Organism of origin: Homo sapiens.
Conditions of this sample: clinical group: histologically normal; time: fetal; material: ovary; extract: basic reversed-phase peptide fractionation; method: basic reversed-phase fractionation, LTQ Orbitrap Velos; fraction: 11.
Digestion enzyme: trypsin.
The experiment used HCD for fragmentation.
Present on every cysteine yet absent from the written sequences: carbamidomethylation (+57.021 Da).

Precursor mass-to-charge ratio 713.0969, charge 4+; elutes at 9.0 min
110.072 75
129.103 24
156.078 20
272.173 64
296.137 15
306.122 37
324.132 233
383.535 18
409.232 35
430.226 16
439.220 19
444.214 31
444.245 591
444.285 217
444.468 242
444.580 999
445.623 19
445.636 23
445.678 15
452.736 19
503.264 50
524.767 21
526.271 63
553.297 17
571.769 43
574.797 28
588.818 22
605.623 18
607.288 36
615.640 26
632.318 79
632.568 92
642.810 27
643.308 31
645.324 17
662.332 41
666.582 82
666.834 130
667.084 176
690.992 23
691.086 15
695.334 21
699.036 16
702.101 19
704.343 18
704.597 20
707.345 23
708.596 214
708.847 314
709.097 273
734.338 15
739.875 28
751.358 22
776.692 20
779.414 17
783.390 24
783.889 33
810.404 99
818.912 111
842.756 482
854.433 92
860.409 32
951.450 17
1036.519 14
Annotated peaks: 110.072 is immonium H; 272.173 is y2; 296.137 is a3; 306.122 is b3-H2O; 324.132 is b3; 409.232 is y3; 571.769 is b11++; 607.288 is b12++; 615.640 is y17+++; 632.318 is y24++++; 632.568 is y24++++ iso1; 642.810 is b13++; 643.308 is b13++ iso1; 666.582 is y25++++; 666.834 is y11-H2O++; 690.992 is b21+++; 708.596 is prec-H2O++++; 708.847 is prec-NH3++++; 709.097 is prec-NH3++++ iso1; 739.875 is y13++; 776.692 is b23+++; 779.414 is y6; 783.390 is y14++; 783.889 is y14++ iso1; 810.404 is y23+++; 818.912 is y15++; 842.756 is y24+++; 854.433 is y16++; 1036.519 is y8
Peptide: ADHPPAEVTSHAASGAKADQEEQIHPR [90%]
Mods: none; Calculated monoisotopic mass: 2848.3488 Da; Precursor mass error: +3.4 ppm; Backbone bonds with an ion: 13 of 26